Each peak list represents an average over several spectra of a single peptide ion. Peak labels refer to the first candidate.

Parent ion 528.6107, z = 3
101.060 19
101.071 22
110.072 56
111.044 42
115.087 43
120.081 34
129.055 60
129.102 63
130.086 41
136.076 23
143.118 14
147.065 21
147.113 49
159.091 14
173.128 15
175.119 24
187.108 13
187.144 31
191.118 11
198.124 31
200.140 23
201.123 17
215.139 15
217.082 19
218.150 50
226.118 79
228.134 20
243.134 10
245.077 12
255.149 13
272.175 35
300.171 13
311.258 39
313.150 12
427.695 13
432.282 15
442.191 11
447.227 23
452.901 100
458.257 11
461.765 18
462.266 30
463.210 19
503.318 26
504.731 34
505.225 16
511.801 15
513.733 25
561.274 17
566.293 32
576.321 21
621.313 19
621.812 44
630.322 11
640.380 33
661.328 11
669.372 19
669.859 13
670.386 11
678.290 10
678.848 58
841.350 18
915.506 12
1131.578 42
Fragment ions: immonium Q (101.07), immonium H (110.07), immonium F (120.08), y1-H2O (129.10), y1-NH3 (130.09), y1 (147.11), a3 (200.14), y2-NH3 (201.12), y2 (218.15), b3 (228.13), internal-PQS (313.15), y4 (432.28), internal-PQSE (442.19), y12+++ (452.90), y8++ (458.26), y5 (503.32), y10++ (566.29), y11-H2O++ (621.31), y11-NH3++ (621.81), y11++ (630.32), y6 (640.38), y12++ (678.85), y8 (915.51), y10 (1131.58)
Call: GGIPQSEFQHATIAK [near certain]
Molecular formula: C70H110N20O22
Calculated mass: 1582.8104 Da
Share of listed intensity explained: 47%
Bonds covered: 9 of 14
Residues whose order the peaks leave open: G1-I3, S6-E7, F8-Q9, T12-I13

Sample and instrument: The sample is from Escherichia coli. The experiment used HCD for fragmentation.